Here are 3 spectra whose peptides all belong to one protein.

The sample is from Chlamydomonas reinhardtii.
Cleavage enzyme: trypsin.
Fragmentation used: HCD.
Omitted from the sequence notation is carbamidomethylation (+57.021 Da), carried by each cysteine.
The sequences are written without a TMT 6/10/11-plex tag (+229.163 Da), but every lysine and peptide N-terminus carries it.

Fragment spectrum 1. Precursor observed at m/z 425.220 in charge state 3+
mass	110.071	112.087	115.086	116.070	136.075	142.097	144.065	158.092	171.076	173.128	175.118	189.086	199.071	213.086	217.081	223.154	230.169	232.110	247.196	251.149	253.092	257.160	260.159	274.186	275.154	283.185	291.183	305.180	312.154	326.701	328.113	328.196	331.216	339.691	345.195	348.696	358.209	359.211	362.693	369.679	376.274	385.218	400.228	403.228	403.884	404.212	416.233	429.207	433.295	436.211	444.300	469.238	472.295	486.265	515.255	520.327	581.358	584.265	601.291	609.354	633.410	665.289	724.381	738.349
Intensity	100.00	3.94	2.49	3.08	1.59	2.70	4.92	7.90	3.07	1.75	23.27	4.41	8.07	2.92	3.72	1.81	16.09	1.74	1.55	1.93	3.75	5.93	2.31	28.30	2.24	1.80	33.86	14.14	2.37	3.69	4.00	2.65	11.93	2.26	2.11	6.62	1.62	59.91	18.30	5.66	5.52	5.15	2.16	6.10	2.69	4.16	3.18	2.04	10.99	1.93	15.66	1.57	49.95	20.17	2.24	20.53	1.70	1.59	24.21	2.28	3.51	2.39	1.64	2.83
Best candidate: ELHDM[Oxidation]EVR
Est. probability: 99%
Other candidates: -
Fragment assignments: 110.071 imm H, 112.087 imm R-NH3, 158.092 y1-NH3+, 175.118 y1+, 223.154 internal LH-CO, 230.169 intact tag, 251.149 internal LH, 253.092 internal HD, 257.160 y2-NH3+, 274.186 y2+, 305.180 b3++, 331.216 a1+, 359.211 b1+, 362.693 b4++, 385.218 y3-H2O+, 403.228 y3+, 403.884 parent-CH4SO+++, 436.211 b5++, 444.300 a2+, 472.295 b2+, 486.265 y4-CH4SO+, 581.358 a3+, 601.291 y5-CH4SO+, 609.354 b3+, 665.289 y5+, 724.381 b4+, 738.349 y6-CH4SO+

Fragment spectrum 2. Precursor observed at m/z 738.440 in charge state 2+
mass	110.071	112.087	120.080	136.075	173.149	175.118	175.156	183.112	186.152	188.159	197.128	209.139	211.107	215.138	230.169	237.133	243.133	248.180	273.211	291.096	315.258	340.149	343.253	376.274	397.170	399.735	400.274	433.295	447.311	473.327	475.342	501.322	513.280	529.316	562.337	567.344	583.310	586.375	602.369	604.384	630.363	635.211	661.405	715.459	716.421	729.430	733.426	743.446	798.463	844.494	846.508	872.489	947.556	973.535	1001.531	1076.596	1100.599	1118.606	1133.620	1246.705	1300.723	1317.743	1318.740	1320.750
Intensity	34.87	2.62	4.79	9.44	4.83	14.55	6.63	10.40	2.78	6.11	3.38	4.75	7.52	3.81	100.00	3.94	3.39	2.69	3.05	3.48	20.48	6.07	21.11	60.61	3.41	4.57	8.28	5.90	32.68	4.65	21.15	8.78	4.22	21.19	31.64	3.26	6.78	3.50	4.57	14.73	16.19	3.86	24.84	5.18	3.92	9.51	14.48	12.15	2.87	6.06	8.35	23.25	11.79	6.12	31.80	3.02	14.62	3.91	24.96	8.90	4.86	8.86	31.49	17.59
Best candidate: IGETLEEVK
Est. probability: 99%
Other candidates: -
Fragment assignments: 197.128 internal TL-H2O, 215.138 internal TL, 230.169 intact tag, 243.133 internal LE, 315.258 a1+, 343.253 b1+, 376.274 y1+, 400.274 b2+, 475.342 y2+, 501.322 a3+, 529.316 b3+, 586.375 y3-H2O+, 602.369 a4+, 604.384 y3+, 630.363 b4+, 729.430 parent-H2O++, 733.426 y4+, 743.446 b5+, 844.494 a6+, 846.508 y5+, 872.489 b6+, 947.556 y6+, 973.535 a7+, 1001.531 b7+, 1076.596 y7+, 1100.599 b8+, 1133.620 y8+

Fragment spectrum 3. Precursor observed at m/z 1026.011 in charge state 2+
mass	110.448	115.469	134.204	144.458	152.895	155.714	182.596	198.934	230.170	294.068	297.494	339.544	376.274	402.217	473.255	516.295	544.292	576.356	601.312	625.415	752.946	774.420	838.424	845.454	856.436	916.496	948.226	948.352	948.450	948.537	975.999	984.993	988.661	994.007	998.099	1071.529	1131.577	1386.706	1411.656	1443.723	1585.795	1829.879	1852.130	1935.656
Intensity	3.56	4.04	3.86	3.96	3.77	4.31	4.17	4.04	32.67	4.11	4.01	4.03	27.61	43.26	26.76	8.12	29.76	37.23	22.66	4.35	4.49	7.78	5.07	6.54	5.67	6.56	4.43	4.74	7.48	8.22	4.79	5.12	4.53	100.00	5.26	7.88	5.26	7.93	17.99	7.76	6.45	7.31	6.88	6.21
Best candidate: GDAAGPGTGASAAM[Oxidation]DAEK
Est. probability: 99%
Other candidates: -
Fragment assignments: 230.170 intact tag, 376.274 y1+, 402.217 b2+, 473.255 b3+, 516.295 a4+, 544.292 b4+, 576.356 y3+, 601.312 b5+, 774.420 y5-CH4SO+, 838.424 y5+, 845.454 y6-CH4SO+, 856.436 b8+, 916.496 y7-CH4SO+, 994.007 parent-CH4SO++, 1071.529 b11+, 1131.577 y10-CH4SO+, 1386.706 y13-CH4SO+, 1411.656 b15-CH4SO+, 1443.723 y14-CH4SO+, 1585.795 y16-CH4SO+

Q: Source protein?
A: Intraflagellar transport protein 57 (IFT57, Q2XQY7).

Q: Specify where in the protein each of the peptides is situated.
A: GDAAGPGTGASAAMDAEK (255-272), IGETLEEVK (394-402), ELHDMEVR (431-438).

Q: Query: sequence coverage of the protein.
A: 7% (35 of 469 residues).